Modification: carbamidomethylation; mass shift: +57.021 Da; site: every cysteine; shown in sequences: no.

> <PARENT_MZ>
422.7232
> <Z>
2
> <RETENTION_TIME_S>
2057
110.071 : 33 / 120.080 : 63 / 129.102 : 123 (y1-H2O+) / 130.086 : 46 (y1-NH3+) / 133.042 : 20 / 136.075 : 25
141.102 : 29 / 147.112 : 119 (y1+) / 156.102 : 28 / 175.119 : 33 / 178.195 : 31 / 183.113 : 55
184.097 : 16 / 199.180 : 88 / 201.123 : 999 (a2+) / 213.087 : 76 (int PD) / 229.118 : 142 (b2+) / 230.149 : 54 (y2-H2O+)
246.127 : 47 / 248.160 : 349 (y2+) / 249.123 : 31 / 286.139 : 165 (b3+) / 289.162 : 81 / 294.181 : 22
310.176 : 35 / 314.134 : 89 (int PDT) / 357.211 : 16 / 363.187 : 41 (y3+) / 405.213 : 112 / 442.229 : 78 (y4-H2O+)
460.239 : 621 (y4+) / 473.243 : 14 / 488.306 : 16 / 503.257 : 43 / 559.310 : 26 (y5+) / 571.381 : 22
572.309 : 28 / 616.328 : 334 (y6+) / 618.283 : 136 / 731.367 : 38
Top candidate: DLGVPDTK (0.99)
Calculated mass: 843.4338 Da
Mass error: -2.3 ppm
Intensity explained: 75%
Bond coverage: 6 of 7
Protein match: Monocarboxylate transporter 4 (SLC16A3, O15427)
Protein's organism: Homo sapiens
Neutral mass: 843.432 Da
Order not shown by the fragments: D1-L2

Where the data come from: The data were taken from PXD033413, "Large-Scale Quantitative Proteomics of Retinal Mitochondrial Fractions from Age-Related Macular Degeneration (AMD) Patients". The biological source of the sample is Homo sapiens. Experimental condition: material: retinal pigment epithelium, organelle-enriched fraction; clinical group: early AMD (Minnesota Grading System stage 2). The proteins were cleaved with trypsin. Note that the instrument was Orbitrap Fusion Lumos.